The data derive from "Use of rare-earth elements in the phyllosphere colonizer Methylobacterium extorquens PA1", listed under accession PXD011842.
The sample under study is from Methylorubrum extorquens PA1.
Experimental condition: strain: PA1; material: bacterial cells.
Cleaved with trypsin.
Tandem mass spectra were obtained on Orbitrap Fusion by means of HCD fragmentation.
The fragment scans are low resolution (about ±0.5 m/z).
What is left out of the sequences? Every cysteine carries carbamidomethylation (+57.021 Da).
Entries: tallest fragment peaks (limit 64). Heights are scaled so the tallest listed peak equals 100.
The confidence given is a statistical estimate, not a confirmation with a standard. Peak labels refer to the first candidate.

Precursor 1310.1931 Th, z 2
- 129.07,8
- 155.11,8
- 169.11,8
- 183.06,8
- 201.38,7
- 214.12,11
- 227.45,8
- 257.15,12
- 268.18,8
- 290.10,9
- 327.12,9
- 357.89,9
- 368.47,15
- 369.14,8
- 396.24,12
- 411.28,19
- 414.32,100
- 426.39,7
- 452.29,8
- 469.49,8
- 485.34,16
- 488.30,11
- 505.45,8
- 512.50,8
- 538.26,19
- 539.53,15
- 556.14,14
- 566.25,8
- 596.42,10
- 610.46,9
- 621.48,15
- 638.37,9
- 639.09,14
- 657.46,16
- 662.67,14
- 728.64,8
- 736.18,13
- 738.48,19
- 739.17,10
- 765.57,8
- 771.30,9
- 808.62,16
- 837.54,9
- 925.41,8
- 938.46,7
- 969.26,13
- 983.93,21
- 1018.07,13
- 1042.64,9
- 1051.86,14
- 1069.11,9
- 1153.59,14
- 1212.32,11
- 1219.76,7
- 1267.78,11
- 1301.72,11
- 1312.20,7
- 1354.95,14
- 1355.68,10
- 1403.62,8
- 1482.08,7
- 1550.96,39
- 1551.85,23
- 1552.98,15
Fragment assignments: y4 414.32, y5 485.34, y12 1354.95, y14 1550.96, b4 327.12, b6 556.14, y1-H2O 129.07, y4-H2O 396.24, y6-NH3 596.42, b6-H2O 538.26, b7-NH3 638.37, b8-H2O 738.48, b9-H2O 837.54, y7 or a8 728.64, y14 isotope 1551.85
Candidate: VVAGQTVTVDVPVHFVNEDQAPGIK
Certainty: fairly high
Mods: none
Theoretical neutral mass: 2618.3704 Da
Precursor mass error: +0.5 ppm
Backbone bonds with an ion: 6 of 24
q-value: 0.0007
Residues whose order the peaks leave open: V1-G4, Q5-T6, V7-V11, P12-V13, H14-Q20, P22-K25